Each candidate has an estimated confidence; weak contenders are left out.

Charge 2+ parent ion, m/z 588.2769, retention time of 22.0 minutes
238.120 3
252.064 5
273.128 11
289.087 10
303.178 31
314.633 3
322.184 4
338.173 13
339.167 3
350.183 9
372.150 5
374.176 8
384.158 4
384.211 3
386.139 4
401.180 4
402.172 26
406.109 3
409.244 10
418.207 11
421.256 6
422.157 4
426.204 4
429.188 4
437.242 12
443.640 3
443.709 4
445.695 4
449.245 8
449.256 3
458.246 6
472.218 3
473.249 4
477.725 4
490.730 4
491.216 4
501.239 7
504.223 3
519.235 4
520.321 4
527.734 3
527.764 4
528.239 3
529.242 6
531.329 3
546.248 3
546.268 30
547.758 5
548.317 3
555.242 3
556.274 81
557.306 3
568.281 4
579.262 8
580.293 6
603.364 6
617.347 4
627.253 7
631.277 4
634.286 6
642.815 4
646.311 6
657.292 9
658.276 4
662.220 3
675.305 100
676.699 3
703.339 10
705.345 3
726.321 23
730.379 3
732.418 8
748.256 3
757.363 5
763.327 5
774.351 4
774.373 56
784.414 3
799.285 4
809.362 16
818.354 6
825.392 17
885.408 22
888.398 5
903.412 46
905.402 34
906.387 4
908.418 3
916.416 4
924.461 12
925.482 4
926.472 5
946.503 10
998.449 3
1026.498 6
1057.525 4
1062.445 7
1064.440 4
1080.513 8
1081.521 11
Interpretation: (+27.99)-LMEVEQDQR [moderate]
Explained peaks: 303.18: y2, 418.21: y3, 546.27: y4, 675.31: y5, 774.37: y6, 903.41: y7, 273.13: b2, 402.17: b3, 501.24: b4, 401.18: y3-NH3, 529.24: y4-NH3, 657.29: y5-H2O, 658.28: y5-NH3, 885.41: y7-H2O, 384.16: b3-H2O, 374.18: a3, 579.26: precursor-H2O^2, 372.15: QDQ internal

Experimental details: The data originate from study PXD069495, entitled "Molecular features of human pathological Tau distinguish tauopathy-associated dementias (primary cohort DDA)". Source organism: Homo sapiens. Sample details: material: cerebral cortex; clinical group: chronic traumatic encephalopathy; extract: sarkosyl-insoluble fraction. For digestion, trypsin was used. Instrument of acquisition: timsTOF Pro.